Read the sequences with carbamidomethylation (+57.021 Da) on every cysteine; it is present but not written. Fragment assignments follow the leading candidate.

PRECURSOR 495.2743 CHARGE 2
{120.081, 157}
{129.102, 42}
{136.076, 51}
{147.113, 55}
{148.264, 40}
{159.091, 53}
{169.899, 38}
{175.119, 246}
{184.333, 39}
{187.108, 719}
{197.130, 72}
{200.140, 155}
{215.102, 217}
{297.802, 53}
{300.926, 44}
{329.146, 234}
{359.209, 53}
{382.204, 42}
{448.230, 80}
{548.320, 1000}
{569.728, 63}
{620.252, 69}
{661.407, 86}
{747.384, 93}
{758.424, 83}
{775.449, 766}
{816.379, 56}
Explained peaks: y(4) = 548.320, y(6) = 775.449, a(2) = 187.108, y(1) = 175.119, b(3) = 329.146, b(2) = 215.102, y(5) = 661.407, y(6)-NH3 = 758.424, imm Y = 136.076
Likeliest peptide: DVNLPLYR
Conf.: 95%
Formula: C45H72N12O13 | Precursor error: -0.1 ppm | Explained intensity: 74% | Backbone bonds with an ion: 4 of 7 | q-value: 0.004 | Order taken from the database: D1-V2, P5-Y7

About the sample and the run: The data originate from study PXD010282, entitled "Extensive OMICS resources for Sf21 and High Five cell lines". The study's record names Spodoptera frugiperda and Trichoplusia ni. The sample: strain: High Five; material: cells; extract: tryptic peptides, high pH reversed-phase prefractionated; method: MaxQuant Andromeda peak list, HCD FTMS. Cleaved with trypsin. Fragment peaks have been charge-reduced to 1+ wherever their charge could be determined.